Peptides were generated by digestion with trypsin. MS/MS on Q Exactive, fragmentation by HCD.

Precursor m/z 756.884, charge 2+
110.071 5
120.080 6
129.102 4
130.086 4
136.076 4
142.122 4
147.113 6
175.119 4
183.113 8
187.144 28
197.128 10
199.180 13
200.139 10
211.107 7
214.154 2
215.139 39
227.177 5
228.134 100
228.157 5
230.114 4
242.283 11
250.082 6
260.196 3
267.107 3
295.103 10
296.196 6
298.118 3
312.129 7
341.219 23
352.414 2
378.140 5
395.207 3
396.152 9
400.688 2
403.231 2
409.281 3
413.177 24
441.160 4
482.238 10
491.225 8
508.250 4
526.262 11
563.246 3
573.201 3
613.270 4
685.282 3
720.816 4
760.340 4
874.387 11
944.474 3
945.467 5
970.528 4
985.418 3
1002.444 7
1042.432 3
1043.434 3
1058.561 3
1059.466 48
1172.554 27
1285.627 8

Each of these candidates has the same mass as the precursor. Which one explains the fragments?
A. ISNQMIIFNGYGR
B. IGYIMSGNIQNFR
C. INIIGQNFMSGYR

C, which is INIIGQNFMSGYR. The number of matched b and y ions is 2 for A, 1 for B and 12 for C.

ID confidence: firm, 99%
Fragment matches: 120.080 is immonium F, 136.076 is immonium Y, 175.119 is y1, 199.180 is int. II-CO, 200.139 is a2, 211.107 is b2-NH3, 227.177 is int. II, 228.134 is b2, 341.219 is b3, 395.207 is y3, 482.238 is y4, 613.270 is y5, 760.340 is y6, 874.387 is y7, 985.418 is y8-NH3, 1002.444 is y8, 1042.432 is y9-NH3, 1043.434 is y9-NH3 M+1, 1059.466 is y9, 1172.554 is y10, 1285.627 is y11